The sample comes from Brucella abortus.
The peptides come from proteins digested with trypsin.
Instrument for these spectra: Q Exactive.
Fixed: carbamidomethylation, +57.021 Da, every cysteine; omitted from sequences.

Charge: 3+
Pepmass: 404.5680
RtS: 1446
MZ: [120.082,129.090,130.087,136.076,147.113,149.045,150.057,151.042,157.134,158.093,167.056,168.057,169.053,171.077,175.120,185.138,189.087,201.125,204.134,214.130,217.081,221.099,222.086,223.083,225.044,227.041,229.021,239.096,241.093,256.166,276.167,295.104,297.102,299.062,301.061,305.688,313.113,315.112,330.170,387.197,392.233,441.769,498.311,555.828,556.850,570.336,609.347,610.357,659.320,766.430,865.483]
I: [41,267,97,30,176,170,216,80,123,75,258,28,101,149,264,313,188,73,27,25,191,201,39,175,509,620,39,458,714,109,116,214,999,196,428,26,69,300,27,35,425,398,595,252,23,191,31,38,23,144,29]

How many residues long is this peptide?
The peptide is 11 residues long.

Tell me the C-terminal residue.
Arginine, i.e. R.

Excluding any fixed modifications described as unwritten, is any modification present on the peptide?
None to report.

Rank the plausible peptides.
TDLVGRPQAVR, 99%

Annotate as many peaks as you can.
y1 175.120; y5 570.336; y7^2+ 392.233; y8^2+ 441.769; y9^2+ 498.311; y10^2+ 555.828; b2 217.081; b3 330.170; y1-NH3 158.093; y7-NH3 766.430; a2 189.087

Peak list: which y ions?
y1, y5, y7, y8, y9 and y10.